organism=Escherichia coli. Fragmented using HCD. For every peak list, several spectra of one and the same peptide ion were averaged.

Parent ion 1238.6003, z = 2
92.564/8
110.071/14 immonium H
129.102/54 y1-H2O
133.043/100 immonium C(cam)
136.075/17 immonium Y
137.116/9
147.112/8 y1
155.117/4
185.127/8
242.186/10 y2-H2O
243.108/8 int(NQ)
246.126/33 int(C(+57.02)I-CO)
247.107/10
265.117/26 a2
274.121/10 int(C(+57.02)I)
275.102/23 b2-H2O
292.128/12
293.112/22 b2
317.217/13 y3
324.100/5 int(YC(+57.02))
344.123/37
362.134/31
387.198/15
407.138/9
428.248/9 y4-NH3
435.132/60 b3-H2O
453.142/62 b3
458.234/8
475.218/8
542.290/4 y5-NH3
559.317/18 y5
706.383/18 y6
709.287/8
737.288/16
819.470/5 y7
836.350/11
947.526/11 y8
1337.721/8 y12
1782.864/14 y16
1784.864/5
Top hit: EYC(+57.02)IKPMNCPGHVQIFNQGLK, 0.99
Molecular formula: C109H170N30O30S3 | Matched intensity: 73% | Protein: Threonine--tRNA ligase (thrS, P0A8M3) | Protein's organism: Escherichia coli | Order not fixed by the main ion series: E1-Y2, I4-K5, P6-C9, P10-V13, N17-Q18, G19-L20